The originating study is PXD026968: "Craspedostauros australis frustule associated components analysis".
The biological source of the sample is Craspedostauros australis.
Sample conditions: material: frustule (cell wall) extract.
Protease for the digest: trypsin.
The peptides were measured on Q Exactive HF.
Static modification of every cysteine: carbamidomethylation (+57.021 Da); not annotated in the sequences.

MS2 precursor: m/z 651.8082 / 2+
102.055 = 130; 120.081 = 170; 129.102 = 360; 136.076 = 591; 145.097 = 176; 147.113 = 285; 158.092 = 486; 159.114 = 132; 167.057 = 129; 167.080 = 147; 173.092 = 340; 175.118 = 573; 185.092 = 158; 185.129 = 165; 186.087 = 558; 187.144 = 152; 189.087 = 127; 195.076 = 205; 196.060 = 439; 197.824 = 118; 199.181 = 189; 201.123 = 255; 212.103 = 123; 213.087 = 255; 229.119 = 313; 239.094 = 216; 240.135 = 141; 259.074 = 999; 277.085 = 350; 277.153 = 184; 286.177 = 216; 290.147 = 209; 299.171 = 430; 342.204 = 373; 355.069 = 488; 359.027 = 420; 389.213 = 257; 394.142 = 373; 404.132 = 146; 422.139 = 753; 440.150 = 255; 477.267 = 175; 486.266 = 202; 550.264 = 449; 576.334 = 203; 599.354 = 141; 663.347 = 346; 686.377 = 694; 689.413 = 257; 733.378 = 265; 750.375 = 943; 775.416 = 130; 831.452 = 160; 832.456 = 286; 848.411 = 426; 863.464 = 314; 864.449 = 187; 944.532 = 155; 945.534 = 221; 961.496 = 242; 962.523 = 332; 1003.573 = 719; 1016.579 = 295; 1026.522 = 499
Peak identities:
- y1 +R, 175.118
- y2 +D, 290.147
- y4 +LM(ox), 550.264
- y5 +I, 663.347
- y6 +S, 750.375
- y7 +L, 863.464
- y8 +Y, 1026.522
- b2 +EM(ox), 277.085
- b3 +Y, 440.150
- y1-NH3, 158.092
- y4-CH4SO, 486.266
- y5-CH4SO, 599.354
- y6-CH4SO, 686.377
- y8-CH4SO, 962.523
- b2-CH4SO, 213.087
- b2-H2O, 259.074
- b3-H2O, 422.139
- b7-H2O, 848.411
- a1, 102.055
- int. YLSI, 477.267
- Imm-Y, 136.076
ID: EM(ox)YLSILM(ox)DR
Conf.: 0.99
Precursor mass error: +1.8 ppm; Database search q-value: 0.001; Protein match: Succinate--CoA ligase [ADP-forming] subunit beta, mitochondrial (CAUS1442_LOCUS14054, A0A6T6HZE5); Organism: Craspedostauros australis; Stretches of unproven order: E1-M2, L7-M8